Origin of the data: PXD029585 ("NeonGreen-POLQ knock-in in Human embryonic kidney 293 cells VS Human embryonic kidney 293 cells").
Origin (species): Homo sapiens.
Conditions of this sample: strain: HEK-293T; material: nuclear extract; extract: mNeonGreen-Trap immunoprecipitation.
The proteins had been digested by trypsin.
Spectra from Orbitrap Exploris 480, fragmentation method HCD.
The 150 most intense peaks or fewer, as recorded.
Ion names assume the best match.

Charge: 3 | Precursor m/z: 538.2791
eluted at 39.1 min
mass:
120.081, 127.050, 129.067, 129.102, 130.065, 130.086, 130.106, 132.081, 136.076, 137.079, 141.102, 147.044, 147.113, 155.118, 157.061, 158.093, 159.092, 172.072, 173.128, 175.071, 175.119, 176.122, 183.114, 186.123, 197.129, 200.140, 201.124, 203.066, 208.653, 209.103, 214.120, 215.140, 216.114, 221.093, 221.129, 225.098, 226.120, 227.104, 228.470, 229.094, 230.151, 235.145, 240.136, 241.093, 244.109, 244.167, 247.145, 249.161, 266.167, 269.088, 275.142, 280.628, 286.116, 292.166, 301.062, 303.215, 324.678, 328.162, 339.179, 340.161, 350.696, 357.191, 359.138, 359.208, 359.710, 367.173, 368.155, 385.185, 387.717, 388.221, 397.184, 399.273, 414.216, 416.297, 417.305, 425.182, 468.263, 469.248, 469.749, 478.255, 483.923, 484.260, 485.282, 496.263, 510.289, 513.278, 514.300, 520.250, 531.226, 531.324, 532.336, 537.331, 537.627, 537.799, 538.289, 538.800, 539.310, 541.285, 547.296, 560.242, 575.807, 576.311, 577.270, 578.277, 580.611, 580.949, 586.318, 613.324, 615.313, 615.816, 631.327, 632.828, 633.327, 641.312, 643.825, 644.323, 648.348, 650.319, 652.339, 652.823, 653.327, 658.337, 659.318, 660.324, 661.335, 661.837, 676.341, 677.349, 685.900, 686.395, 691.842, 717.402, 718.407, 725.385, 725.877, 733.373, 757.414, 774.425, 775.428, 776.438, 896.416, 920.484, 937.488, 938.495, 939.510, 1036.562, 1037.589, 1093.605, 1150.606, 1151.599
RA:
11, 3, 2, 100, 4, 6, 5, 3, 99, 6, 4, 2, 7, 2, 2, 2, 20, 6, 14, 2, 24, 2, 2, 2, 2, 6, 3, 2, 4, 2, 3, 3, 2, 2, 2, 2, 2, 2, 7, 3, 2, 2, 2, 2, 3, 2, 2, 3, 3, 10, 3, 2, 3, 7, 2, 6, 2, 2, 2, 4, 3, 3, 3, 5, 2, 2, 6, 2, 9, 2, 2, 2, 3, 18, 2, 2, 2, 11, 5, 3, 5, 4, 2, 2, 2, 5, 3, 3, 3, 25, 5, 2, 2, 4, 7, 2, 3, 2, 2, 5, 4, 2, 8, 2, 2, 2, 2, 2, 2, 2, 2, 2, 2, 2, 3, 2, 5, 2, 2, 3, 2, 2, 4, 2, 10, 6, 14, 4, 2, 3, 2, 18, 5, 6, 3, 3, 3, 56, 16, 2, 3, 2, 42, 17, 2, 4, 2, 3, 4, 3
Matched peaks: 136.076 -> immonium Y, 137.079 -> immonium Y M+1, 158.093 -> y_1-NH3, 159.092 -> immonium W, 172.072 -> internal GN, 175.119 -> y_1, 176.122 -> y_1 M+1, 186.123 -> internal KG, 200.140 -> y_3-NH3^2, 208.653 -> y_3^2, 214.120 -> internal GGV, 216.114 -> internal GW-CO, 221.093 -> internal YG, 229.094 -> internal GNG, 244.109 -> internal GW, 266.167 -> y_4^2, 275.142 -> b_2-NH3, 280.628 -> b_6-NH3^2, 286.116 -> internal GNGG, 292.166 -> b_2, 303.215 -> y_2, 328.162 -> internal NGGV, 350.696 -> y_5-NH3^2, 357.191 -> internal KGNG, 359.138 -> internal GWD, 359.208 -> y_5^2, 359.710 -> y_5^2 M+1, 387.717 -> y_6^2, 388.221 -> y_6^2 M+1, 399.273 -> y_3-NH3, 416.297 -> y_3, 417.305 -> y_3 M+1, 469.248 -> y_7^2, 469.749 -> y_7^2 M+1, 483.923 -> y_13^3, 484.260 -> y_13^3 M+1, 514.300 -> y_4-NH3, 520.250 -> b_5, 531.324 -> y_4, 547.296 -> y_9^2, 560.242 -> b_6-NH3, 575.807 -> y_10^2, 576.311 -> y_10^2 M+1, 577.270 -> b_6, 578.277 -> b_6 M+1, 632.828 -> y_11^2, 633.327 -> y_11^2 M+1, 648.348 -> a_7, 652.339 -> y_12-H2O^2, 652.823 -> y_12-NH3^2, 653.327 -> y_12-NH3^2 M+1, 658.337 -> b_7-H2O, 659.318 -> b_7-NH3, 660.324 -> b_7-NH3 M+1, 661.335 -> y_12^2, 661.837 -> y_12^2 M+1, 676.341 -> b_7, 677.349 -> b_7 M+1, 717.402 -> y_5, 718.407 -> y_5 M+1, 725.385 -> y_13^2, 774.425 -> y_6, 775.428 -> y_6 M+1, 776.438 -> y_6 M+2, 896.416 -> b_9, 937.488 -> y_7, 938.495 -> y_7 M+1, 1036.562 -> y_8, 1150.606 -> y_10
First choice: YKGNGGVYGWDLKR, probability 0.99
Modified residues: none
Elemental formula: C74H109N21O20
Calculated monoisotopic mass: 1611.8158 Da
Taxon: Homo sapiens
Order not shown by the fragments: none